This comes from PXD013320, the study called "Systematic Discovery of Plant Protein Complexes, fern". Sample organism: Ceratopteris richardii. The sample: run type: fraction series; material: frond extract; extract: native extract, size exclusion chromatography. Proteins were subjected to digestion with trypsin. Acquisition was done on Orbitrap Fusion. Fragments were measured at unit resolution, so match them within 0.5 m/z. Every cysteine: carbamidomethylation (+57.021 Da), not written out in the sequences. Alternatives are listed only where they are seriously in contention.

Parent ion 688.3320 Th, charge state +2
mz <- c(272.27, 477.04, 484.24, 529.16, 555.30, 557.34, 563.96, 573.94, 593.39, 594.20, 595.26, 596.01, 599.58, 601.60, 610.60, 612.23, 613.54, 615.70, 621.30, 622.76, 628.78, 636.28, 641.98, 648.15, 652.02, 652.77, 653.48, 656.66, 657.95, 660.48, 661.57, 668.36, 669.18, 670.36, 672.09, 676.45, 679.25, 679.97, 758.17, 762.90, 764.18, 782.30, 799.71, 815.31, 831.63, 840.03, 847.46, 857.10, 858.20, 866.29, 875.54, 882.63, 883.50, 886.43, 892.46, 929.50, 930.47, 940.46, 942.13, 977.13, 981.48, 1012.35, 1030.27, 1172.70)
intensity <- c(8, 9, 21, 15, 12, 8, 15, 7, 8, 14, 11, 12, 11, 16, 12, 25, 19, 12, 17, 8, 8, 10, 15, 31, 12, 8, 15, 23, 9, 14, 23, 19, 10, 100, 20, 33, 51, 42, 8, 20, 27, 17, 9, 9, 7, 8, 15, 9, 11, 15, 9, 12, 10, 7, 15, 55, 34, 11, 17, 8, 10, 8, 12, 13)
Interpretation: GM[+15.9949]ELFVAQSYSK (0.90)
Modifications: oxidation on M2
Elemental formula: C61H94N14O20S
Explained intensity: 22%
Cleavages seen: 4 of 11
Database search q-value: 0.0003
From protein: Aspartate aminotransferase (KP509_20G012700, A0A8T2SEZ2)
Location: 294-305
Order not fixed by the main ion series: G1-L4, V6-A7, S9-K12
Marked peaks: y4 = 484.24 | b5 = 594.20 | y5 = 612.23 | prec-H2O++ = 679.25 | y7 = 782.30 | b8 = 892.46 | y8 = 929.50 | y8 isotope = 930.47